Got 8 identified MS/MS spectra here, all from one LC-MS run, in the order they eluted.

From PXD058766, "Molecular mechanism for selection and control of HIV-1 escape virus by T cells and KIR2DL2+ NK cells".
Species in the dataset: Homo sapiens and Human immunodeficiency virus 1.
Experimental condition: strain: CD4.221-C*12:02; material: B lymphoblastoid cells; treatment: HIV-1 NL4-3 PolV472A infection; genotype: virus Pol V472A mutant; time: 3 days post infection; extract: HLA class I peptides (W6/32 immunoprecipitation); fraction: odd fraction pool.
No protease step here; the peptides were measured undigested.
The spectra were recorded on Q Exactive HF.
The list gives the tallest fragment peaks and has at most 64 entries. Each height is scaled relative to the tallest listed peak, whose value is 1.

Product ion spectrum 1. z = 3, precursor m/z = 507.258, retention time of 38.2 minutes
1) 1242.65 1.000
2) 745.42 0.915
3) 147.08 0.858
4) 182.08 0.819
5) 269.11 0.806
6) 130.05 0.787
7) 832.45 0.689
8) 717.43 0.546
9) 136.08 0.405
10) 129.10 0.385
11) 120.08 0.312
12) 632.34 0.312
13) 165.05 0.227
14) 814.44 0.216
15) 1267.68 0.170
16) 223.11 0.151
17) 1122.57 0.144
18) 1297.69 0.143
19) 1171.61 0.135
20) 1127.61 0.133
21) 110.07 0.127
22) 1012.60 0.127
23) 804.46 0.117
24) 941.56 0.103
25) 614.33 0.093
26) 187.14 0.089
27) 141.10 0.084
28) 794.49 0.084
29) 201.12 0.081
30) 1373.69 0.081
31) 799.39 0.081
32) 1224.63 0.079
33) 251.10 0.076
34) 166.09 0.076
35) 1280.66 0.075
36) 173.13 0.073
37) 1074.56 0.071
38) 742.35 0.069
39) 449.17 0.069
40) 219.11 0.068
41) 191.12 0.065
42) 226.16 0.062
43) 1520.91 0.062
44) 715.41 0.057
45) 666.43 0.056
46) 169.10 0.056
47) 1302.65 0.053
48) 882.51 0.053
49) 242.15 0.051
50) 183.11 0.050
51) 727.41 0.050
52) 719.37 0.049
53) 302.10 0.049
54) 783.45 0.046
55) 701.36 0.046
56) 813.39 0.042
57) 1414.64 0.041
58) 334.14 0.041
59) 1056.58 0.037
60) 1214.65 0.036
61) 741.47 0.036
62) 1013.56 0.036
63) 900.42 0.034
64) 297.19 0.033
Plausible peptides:
1. APKKQIQFADDMQ, confident
Interpreted peaks:
mz,ion
1242.65,b11
147.08,y1
130.05,y1-17
120.08,immonium F
1127.61,b10
1012.60,b9
941.56,b8
141.10,a2
794.49,b7
1373.69,b12
1224.63,b11-18
449.17,int. FADD
666.43,b6
169.10,b2
302.10,int. ADD
334.14,int. FAD
1214.65,a11
297.19,b3
Probable second peptide in the scan: TIRSSSISY [z=2] - y1 182.08, y2 269.11, b6 632.34, b7 745.42, y7 799.39, b8 832.45

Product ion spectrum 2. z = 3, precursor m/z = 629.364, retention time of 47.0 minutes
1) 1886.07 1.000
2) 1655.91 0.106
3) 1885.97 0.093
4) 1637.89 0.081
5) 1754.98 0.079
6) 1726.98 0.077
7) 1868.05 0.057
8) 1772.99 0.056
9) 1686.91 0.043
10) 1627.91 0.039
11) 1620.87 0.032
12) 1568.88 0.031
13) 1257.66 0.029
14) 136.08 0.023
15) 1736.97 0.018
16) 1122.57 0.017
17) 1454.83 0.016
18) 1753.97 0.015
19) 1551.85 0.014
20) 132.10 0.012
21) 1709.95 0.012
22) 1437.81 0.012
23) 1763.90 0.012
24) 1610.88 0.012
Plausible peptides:
1. LRQLRNRLFQENSVL, probable
Interpreted peaks:
mz,ion
1886.07,parent
1655.91,b13
1637.89,b13-18
1754.98,b14
1726.98,a14
1772.99,y14
1627.91,a13
1568.88,b12
1736.97,b14-18
1454.83,b11
1551.85,b12-17
132.10,y1
1437.81,b11-17

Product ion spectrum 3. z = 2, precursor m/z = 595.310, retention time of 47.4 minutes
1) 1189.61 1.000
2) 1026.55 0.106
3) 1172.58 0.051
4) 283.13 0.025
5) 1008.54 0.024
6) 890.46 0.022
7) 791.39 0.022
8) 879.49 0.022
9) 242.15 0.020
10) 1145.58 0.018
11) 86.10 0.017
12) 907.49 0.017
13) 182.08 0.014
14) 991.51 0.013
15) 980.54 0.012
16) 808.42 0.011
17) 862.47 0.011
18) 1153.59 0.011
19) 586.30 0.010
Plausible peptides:
1. RSRGFGFVTY, probable
Interpreted peaks:
mz,ion
1189.61,parent
283.13,y2
1008.54,b9
890.46,b8-17
791.39,b7-17
879.49,a8
907.49,b8
182.08,y1
991.51,b9-17
980.54,a9
808.42,b7
586.30,parent-18(2+)

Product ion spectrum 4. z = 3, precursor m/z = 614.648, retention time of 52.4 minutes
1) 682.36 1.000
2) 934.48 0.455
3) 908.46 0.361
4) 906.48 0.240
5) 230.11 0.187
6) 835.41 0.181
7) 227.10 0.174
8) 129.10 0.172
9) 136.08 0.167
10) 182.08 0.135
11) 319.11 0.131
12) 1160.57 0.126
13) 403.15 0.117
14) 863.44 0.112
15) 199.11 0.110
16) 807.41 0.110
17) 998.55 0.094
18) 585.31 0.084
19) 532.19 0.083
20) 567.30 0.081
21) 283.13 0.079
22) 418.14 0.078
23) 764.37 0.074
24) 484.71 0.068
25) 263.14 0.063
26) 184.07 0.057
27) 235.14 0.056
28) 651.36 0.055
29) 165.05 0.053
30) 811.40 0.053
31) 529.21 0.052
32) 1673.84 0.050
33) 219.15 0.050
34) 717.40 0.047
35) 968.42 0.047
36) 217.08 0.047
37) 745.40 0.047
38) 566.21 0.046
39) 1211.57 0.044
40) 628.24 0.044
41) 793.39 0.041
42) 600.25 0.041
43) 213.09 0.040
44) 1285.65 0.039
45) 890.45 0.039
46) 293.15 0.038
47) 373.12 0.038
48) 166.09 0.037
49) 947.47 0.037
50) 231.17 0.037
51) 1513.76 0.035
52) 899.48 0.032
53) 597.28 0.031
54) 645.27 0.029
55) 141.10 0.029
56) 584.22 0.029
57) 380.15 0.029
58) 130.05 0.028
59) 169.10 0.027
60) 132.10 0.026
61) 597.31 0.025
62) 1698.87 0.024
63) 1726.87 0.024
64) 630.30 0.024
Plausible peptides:
1. APDTRFFVPEPGGRGAAP, probable
Interpreted peaks:
mz,ion
682.36,y8
934.48,b8
908.46,y10
906.48,a8
835.41,b7
227.10,int. PE
1160.57,b10
199.11,int. PE-28
807.41,a7
585.31,y7
764.37,int. PDTRFF
811.40,y9
1673.84,y16
217.08,int. DT
793.39,y9-18
213.09,int. PD
890.45,y10-18
141.10,a2
169.10,b2
1698.87,a17
1726.87,b17

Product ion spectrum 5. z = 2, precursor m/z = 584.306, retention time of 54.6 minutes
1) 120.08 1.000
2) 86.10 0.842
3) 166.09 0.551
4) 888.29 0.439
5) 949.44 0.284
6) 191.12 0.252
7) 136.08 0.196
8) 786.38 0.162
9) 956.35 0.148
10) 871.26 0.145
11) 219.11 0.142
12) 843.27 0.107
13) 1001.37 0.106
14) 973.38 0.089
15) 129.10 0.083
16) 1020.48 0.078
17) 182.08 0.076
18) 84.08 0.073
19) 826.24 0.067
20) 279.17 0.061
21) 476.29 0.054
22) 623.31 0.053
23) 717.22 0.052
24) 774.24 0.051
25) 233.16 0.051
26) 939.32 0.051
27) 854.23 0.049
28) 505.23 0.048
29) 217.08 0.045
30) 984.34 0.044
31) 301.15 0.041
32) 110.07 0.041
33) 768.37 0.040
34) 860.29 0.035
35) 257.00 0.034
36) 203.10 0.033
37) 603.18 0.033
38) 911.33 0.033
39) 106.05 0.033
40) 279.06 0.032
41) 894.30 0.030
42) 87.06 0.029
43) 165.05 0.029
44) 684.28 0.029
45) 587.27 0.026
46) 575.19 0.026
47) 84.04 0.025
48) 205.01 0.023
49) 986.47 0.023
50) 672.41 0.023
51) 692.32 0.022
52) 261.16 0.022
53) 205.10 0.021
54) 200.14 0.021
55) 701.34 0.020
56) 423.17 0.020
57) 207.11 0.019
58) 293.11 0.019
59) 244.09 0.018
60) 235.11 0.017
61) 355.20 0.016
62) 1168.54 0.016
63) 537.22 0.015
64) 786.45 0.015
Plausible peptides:
1. KAYLPVNESF, confident
Interpreted peaks:
mz,ion
120.08,immonium F
86.10,immonium L/I
166.09,y1
136.08,immonium Y
84.08,immonium K-17
476.29,b4
217.08,int. ES
87.06,immonium N
84.04,immonium E-18
672.41,b6
692.32,y6
200.14,b2
244.09,int. NE
235.11,y2-18
786.45,b7
Probable second peptide in the scan: FAYYRVGEY [z=2] - y1 182.08, b2 219.11, y5 623.31, b5 701.34, y6 786.38, y7 949.44, b8 986.47, y8 1020.48

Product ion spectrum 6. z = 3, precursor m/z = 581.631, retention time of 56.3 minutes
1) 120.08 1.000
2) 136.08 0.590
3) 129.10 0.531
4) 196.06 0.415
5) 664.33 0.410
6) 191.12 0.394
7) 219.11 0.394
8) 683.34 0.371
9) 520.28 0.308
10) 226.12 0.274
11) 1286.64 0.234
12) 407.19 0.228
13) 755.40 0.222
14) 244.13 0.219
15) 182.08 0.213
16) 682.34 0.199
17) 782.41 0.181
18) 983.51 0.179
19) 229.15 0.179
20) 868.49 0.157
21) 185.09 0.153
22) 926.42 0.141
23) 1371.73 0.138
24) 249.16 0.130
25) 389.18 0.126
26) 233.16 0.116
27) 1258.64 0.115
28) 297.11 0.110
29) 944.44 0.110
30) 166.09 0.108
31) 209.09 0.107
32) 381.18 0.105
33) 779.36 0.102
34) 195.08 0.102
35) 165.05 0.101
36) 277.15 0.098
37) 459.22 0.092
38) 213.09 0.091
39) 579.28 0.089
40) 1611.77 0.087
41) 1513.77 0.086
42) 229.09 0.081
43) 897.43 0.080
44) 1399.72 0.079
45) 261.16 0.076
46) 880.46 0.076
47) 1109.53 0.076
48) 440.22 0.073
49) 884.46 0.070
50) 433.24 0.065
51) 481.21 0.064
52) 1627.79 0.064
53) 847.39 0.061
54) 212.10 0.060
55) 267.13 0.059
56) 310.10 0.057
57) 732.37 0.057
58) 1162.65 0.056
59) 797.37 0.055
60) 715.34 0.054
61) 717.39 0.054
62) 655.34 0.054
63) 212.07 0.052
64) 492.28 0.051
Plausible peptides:
1. DKYLYVDKNFINNP, confident
Interpreted peaks:
mz,ion
120.08,immonium F
136.08,immonium Y
683.34,b5
520.28,b4
226.12,b2-18
1286.64,b10
407.19,b3
244.13,b2
782.41,b6
1371.73,a11
389.18,b3-18
1258.64,a10
213.09,y2-17
1513.77,b12
897.43,b7
1399.72,b11
440.22,y4-17
212.10,y2-18
655.34,a5
492.28,a4

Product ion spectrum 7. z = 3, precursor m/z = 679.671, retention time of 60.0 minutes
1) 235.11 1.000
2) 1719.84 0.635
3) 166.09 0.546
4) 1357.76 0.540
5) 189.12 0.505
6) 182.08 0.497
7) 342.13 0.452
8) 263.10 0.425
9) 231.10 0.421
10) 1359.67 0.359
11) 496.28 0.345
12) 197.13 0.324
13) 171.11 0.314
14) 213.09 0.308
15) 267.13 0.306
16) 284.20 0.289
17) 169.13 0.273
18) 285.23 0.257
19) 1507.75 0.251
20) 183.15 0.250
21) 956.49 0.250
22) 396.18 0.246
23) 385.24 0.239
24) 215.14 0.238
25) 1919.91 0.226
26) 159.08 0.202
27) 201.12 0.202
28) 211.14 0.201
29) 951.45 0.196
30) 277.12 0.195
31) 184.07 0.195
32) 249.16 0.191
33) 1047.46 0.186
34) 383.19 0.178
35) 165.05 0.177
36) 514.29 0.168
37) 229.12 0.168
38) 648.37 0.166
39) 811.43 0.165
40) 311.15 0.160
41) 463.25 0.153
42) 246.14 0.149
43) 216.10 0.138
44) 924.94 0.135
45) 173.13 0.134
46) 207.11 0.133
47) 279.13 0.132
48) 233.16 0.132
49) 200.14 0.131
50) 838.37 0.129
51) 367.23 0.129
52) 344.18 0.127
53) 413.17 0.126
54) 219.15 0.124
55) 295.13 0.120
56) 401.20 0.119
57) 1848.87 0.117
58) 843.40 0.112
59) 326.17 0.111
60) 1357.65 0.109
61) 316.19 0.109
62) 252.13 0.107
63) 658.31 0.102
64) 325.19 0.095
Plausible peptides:
1. DFFNGKELNKSINPDEAV, probable
Interpreted peaks:
mz,ion
235.11,a2
1719.84,b15
189.12,y2
342.13,int. PDE
263.10,b2
171.11,y2-18
1507.75,b13
1919.91,b17
951.45,b8
924.94,b16(2+)
838.37,b7
413.17,int. PDEA
1848.87,b16
325.19,int. INP

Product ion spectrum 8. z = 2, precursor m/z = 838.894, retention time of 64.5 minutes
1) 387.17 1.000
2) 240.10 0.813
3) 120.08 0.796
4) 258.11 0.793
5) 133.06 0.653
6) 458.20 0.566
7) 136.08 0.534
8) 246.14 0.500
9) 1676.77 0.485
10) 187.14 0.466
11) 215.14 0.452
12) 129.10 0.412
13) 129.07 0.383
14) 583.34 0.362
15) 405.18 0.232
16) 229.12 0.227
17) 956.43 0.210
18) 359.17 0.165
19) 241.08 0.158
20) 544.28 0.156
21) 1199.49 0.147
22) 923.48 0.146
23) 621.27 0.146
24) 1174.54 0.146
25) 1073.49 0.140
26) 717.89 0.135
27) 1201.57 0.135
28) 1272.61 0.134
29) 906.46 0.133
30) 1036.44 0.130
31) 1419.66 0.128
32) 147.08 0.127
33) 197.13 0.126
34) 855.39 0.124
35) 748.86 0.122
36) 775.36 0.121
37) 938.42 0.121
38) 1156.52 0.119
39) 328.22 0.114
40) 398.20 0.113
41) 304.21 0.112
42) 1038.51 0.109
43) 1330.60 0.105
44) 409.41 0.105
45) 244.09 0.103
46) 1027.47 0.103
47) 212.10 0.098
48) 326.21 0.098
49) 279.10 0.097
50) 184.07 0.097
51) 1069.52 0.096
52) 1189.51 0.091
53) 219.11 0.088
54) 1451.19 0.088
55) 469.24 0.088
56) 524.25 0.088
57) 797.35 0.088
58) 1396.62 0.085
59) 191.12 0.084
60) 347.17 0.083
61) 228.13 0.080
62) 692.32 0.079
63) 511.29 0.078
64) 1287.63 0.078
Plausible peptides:
1. EQFAYDGKDYLTLN, confident
Interpreted peaks:
mz,ion
387.17,b3-18
240.10,b2-18
120.08,immonium F
258.11,b2
133.06,y1
458.20,b4-18
136.08,immonium Y
246.14,y2
1676.77,parent
187.14,int. LT-28
215.14,int. LT
405.18,b3
229.12,y2-17
241.08,b2-17
1199.49,b10-18
923.48,y8
621.27,b5-18
1201.57,y10
1272.61,y11
906.46,y8-17
1036.44,b9-18
1419.66,y12
197.13,int. LT-18
328.22,int. LTL
1038.51,y9
1330.60,b11
279.10,int. YD
219.11,int. FA
191.12,int. FA-28
347.17,int. QFA
228.13,y2-18